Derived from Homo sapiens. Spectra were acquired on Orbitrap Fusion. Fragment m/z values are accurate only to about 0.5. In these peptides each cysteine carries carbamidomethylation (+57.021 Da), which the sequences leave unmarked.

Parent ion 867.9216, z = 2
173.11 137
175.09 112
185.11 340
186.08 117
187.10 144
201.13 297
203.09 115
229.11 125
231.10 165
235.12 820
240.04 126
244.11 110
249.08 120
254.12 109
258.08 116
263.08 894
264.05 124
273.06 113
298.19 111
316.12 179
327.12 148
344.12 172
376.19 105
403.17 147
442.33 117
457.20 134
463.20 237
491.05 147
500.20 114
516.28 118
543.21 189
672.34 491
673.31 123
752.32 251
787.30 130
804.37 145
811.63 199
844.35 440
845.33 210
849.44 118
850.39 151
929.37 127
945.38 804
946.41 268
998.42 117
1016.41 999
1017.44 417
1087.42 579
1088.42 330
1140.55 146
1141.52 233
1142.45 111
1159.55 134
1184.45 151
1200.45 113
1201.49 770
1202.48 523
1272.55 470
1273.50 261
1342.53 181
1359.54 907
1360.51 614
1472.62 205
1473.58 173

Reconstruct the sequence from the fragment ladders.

The neutral mass is 1733.829 Da for the 2+ precursor at m/z 867.9216.

y ladder from the C-terminus, baseline water + proton = 19.018:
y? 185.11: +166.09 = residues left unassigned
y? 316.12: +131.01 = M
y? 543.21: +227.09 = a gap consistent with A + R, or K/Q + V, or L/I + N
y? 672.34: +129.13 = E
y? 787.30: +114.96 = D
y? 844.35: +57.05 = G
y? 945.38: +101.03 = T
y? 1016.41: +71.03 = A
y? 1087.42: +71.01 = A
y? 1201.49: +114.07 = N
y? 1272.55: +71.06 = A
y? 1359.54: +86.99 = S
y? 1472.62: +113.08 = L/I
What is left from the last y ion to MH+: 262.22 = a gap consistent with D + F, or D + M(+15.99), or M + M, or V + Y

b series, read from the N-terminus, starting from a proton (1.007):
b2 263.08: +262.07 = a gap consistent with D + F, or D + M(+15.99), or M + M, or V + Y
b3 376.19: +113.11 = L/I
b4 463.20: +87.01 = S

These singly charged ions give only part of the sequence: <262.07>LSANAATGDE<227.09>M<166.09>. I and L are not distinguished.

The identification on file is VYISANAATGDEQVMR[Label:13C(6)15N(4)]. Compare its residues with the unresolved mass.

- VY: calculated 262.132, observed 262.07
- QV: calculated 227.127, observed 227.09
- R[Label:13C(6)15N(4)]: calculated 166.109, observed 166.09
Calculated mass 1733.828 Da; observed 1733.829 Da.

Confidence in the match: 0.99
Peaks accounted for: 1016.41 is y9, 1359.54 is y13, 263.08 is b2, 235.12 is a2, 945.38 is y8, 1201.49 is y11, 1360.51 is y13 isotope, 1087.42 is y10, 1202.48 is y11 isotope, 672.34 is y5, 1272.55 is y12, 844.35 is y7, 1017.44 is y9 isotope, 185.11 is y1, 1088.42 is y10 isotope, 946.41 is y8 isotope, 1273.50 is y12 isotope, 463.20 is b4, 845.33 is y7 isotope, 1472.62 is y14, 543.21 is y4, 1342.53 is y13-NH3, 316.12 is y2, 1473.58 is y14 isotope, 1184.45 is y11-NH3, 787.30 is y6, 673.31 is y5 isotope, 516.28 is b5-H2O, 998.42 is y9-H2O, 298.19 is y2-H2O, 376.19 is b3